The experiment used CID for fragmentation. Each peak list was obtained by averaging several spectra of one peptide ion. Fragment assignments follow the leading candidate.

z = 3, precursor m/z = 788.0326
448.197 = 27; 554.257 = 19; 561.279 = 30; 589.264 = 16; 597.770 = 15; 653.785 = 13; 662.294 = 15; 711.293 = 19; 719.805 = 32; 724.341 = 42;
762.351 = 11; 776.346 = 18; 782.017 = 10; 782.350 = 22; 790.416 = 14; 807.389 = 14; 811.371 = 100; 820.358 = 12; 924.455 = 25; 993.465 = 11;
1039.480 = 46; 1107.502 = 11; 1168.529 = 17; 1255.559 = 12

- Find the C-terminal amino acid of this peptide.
  Lysine, written K.

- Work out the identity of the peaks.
  y4: 448.197
y5: 561.279
y6: 724.341
y7: 811.371
y8: 924.455
y9: 1039.480
y10: 1168.529
y11: 1255.559
b7: 807.389
b8: 993.465
b9: 1107.502
b9²⁺: 554.257
b10²⁺: 597.770
b11²⁺: 662.294
b12²⁺: 719.805
b13²⁺: 776.346
b10-NH3²⁺: 589.264
b11-NH3²⁺: 653.785
b12-NH3²⁺: 711.293
p-H2O³⁺: 782.017
p-NH3³⁺: 782.350

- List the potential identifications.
  - LNDVHIDWNSEDLSYLGEDK - 99%

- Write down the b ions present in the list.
  b7, b8, b9, b10, b11, b12 and b13.

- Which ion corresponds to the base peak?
  The ion y7 accounts for m/z 811.371: the last 7 residues (SYLGEDK), charge 1+.

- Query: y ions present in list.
  y4, y5, y6, y7, y8, y9, y10 and y11.